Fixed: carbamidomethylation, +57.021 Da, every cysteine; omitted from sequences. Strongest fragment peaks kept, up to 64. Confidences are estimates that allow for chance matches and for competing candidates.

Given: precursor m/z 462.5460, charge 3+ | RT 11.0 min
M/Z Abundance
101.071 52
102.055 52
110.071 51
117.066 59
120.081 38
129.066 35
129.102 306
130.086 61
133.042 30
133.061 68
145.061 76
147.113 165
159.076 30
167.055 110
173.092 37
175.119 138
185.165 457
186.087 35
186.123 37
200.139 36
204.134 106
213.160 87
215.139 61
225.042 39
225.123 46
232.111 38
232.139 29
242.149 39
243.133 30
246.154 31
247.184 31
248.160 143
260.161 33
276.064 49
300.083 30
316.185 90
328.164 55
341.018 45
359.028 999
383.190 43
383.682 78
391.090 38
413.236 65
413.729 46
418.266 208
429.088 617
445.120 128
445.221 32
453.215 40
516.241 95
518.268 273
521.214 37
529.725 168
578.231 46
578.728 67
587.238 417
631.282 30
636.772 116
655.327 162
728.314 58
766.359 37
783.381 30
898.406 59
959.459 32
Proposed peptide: LVDCDQHGSQAR - 0.99
Modifications: only the fixed ones; Formula: C54H88N20O21S; Theoretical neutral mass: 1384.6154 Da; Matched intensity: 36%; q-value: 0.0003; Measured neutral mass: 1384.616 Da; Order not fixed by the main ion series: G8-Q10
Assigned peaks: a2 at 185.165; y10^2+ at 587.238; y5 at 518.268; y9^2+ at 529.725; y6 at 655.327; y1 at 175.119; y11^2+ at 636.772; b2 at 213.160; y7-NH3^2+ at 383.682; y10-NH3^2+ at 578.728; y8 at 898.406; y6^2+ at 328.164; imm. Q at 101.071; imm. H at 110.071; y10-H2O^2+ at 578.231; y7-H2O^2+ at 383.190; int DCD at 391.090; y9-NH3^2+ at 521.214; y7-NH3 at 766.359; y2 at 246.154; y7 at 783.381; imm. C(cam) at 133.042

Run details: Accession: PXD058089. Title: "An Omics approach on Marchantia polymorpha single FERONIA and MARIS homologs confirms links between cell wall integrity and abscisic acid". The sample was taken from Marchantia polymorpha. Sample details: run type: fraction series; material: thallus with rhizoids; pooled conditions: Tak-1, Tak-2, Mpfer-1, Mpmri-1; extract: strong cation exchange fractionation; fraction: SCX fraction 5. Enzyme used for proteolysis: trypsin. Acquisition: HCD on Q Exactive Plus.